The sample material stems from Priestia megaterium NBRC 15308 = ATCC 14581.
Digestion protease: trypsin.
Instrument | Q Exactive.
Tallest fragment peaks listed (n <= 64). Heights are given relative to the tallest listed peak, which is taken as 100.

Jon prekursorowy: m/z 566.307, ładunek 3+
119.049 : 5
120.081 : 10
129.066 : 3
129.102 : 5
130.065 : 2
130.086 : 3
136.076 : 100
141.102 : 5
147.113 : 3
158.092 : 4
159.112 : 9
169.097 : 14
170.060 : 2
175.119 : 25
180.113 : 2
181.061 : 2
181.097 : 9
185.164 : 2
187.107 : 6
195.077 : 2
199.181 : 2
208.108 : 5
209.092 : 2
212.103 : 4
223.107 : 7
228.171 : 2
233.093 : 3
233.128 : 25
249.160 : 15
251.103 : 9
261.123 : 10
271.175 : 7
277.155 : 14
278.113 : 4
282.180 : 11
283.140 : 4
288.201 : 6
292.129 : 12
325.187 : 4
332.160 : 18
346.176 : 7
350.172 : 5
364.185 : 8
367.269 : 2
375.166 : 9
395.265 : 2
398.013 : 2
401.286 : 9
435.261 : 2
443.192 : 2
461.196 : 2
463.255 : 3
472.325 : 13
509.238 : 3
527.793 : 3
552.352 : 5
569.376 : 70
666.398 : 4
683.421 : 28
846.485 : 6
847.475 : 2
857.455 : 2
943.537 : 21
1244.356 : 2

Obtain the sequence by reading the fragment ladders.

The precursor at m/z 566.307, charge 3+, has a neutral mass of 1695.899 Da.

Here is the y series, read from the C-terminus and starting from water plus a proton (19.018):
y1 175.119: +156.101 = R
y2 288.201: +113.082 = L/I
y3 401.286: +113.085 = L/I
y4 472.325: +71.039 = A
y5 569.376: +97.051 = P
y6 683.421: +114.045 = N
y7 846.485: +163.064 = Y
y8 943.537: +97.052 = P
MH+ - last y ion: 753.37 = a gap (residues unknown)

With a proton (1.007) as the starting point, the b ladder from the N-terminus reads:
b2 187.107: +186.100 = possibly S + V (order not shown)
b3 350.172: +163.065 = Y
b4 463.255: +113.083 = L/I

The complement of y 943.537 lies 291.12 from b 463.255: possibly Q + Y (order not shown)

What the steps support is [gap 186.100]YL[gap 291.12]PYNPALLR; they leave the rest open. L = Leu or Ile.

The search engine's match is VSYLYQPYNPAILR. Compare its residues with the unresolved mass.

VS weighs 186.100, for the gap of 186.100.
YQ weighs 291.122, for the gap of 291.12.
Total: 1695.898 Da calculated, 1695.899 Da from the precursor.

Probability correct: 99%
Peak annotations: 136.076 immonium Y; 158.092 y_1-NH3; 159.112 a_2; 169.097 b_2-H2O; 175.119 y_1; 187.107 b_2; 212.103 int(NP); 223.107 int(SY-CO); 233.093 int(SY-H2O); 233.128 int(PY-CO); 249.160 int(YL-CO); 251.103 int(SY); 261.123 int(PY); 271.175 y_2-NH3; 277.155 int(YL); 278.113 int(YN); 282.180 int(PAI); 283.140 int(NPA); 288.201 y_2; 292.129 int(YQ); 332.160 b_3-H2O; 346.176 int(SYL-H2O); 350.172 b_3; 364.185 int(SYL); 375.166 int(PYN); 395.265 int(PAIL); 401.286 y_3; 435.261 a_4; 463.255 b_4; 472.325 y_4; 527.793 y_9-NH3²⁺; 552.352 y_5-NH3; 569.376 y_5; 666.398 y_6-NH3; 683.421 y_6; 846.485 y_7; 943.537 y_8